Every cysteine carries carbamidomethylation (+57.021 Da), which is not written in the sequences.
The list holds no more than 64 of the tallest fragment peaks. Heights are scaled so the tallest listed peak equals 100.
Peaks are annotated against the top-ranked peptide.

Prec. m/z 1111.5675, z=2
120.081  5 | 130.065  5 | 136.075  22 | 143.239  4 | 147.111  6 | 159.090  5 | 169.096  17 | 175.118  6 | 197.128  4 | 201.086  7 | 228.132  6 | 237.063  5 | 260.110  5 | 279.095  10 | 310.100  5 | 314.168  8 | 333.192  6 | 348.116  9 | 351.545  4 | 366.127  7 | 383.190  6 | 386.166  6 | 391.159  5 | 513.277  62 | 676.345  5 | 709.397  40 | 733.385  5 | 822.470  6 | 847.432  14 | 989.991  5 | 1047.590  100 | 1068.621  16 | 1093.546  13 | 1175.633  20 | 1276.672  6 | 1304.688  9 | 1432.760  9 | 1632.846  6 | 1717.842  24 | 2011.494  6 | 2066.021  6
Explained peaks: immonium F (120.08), y1 (175.12), int(PV) (197.13), b2 (201.09), b3 (314.17), int(QEQ) (386.17), y5 (513.28), y7 (709.40), y8 (822.47), y11 (1047.59), y12 (1175.63), y13 (1304.69), y14 (1432.76), y16 (1632.85)
Assignment: AELFESLQEQPGALPVPGPSR
How sure: 0.90
PTMs: none | Molecular formula: C99H156N26O32 | Calculated monoisotopic mass: 2221.1379 Da | Precursor error: -7.8 ppm | Bond coverage: 11 of 20 | Protein: DENN domain-containing protein 4B (DENND4B, O75064) | Order taken from the database: A1-E2, F4-E5, S6-L7, P11-A13, P15-V16, P17-S20

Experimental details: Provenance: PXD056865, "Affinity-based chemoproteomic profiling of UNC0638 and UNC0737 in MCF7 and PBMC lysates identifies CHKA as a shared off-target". The sample derives from Homo sapiens. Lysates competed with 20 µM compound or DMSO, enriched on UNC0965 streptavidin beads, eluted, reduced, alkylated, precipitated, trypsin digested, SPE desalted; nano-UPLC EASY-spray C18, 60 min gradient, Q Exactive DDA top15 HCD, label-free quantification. Recorded for this sample: strain: peripheral blood mononuclear cells; material: whole cell lysate; extract: affinity pull-down on immobilised UNC0965 (biotinylated UNC0638). Proteins were proteolysed with trypsin. Recorded on Q Exactive. Where isotope peaks gave a fragment's charge, it was converted to its singly charged m/z.